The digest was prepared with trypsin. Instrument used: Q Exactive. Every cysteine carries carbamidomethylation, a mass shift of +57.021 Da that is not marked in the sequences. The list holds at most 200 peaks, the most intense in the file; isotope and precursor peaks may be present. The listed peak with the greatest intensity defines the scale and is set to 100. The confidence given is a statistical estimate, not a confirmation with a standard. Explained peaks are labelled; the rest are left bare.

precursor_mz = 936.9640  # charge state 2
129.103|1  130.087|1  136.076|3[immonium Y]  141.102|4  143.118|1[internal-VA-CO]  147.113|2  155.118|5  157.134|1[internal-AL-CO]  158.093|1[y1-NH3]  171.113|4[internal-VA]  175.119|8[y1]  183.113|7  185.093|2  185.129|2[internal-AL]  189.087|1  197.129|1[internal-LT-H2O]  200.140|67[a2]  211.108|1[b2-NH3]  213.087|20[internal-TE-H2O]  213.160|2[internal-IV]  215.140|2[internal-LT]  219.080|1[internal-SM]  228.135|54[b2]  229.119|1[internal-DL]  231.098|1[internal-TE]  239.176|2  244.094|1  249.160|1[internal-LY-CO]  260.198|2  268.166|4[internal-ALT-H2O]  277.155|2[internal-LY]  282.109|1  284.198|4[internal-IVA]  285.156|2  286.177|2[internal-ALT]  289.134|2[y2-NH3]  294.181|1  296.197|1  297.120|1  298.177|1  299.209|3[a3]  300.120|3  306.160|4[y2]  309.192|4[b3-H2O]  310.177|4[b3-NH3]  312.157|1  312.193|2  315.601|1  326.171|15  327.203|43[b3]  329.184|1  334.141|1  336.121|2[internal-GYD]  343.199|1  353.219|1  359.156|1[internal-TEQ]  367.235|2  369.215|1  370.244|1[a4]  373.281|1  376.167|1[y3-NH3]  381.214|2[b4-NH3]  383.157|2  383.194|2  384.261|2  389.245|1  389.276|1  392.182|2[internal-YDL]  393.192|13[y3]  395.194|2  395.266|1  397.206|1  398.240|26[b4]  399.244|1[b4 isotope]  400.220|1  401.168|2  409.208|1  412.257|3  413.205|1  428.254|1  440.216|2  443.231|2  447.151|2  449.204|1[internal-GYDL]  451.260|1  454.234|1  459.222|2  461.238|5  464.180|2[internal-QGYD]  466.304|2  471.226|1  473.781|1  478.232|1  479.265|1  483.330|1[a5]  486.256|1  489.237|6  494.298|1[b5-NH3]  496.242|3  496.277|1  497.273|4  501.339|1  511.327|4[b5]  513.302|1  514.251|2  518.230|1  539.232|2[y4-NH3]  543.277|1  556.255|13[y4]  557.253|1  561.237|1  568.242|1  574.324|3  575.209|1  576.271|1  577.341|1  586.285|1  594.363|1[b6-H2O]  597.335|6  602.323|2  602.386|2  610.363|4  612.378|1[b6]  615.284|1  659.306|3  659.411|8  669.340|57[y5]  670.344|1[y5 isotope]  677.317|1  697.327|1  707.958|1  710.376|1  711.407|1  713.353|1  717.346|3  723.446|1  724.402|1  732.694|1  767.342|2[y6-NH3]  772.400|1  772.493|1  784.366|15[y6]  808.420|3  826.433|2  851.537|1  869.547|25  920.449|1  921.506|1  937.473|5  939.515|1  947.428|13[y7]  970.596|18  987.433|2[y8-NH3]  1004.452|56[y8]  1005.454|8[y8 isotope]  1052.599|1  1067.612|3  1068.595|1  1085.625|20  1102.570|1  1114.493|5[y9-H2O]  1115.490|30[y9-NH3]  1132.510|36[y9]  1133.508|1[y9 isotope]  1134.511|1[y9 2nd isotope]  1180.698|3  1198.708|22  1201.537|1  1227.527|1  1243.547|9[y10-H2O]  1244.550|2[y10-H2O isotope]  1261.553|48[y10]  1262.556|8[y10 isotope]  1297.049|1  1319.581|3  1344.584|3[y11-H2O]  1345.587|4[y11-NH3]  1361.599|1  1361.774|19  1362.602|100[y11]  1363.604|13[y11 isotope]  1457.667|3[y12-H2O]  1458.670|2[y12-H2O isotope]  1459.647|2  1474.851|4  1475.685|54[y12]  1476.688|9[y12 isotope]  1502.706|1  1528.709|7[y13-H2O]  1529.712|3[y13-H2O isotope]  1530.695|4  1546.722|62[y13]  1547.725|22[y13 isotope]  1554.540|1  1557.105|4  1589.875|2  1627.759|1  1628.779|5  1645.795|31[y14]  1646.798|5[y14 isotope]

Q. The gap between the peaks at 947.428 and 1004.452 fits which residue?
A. The residue matching the gap of 57.024 is glycine (G), residue mass 57.021.

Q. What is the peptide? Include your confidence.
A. NIVALTEQGYDLYSMR - 0.99

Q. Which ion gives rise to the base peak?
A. For m/z 1362.602, the assignment is y11: the last 11 residues (TEQGYDLYSMR), charge 1+.

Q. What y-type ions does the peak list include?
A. y1, y2, y3, y4, y5, y6, y7, y8, y9, y10, y11, y12, y13 and y14.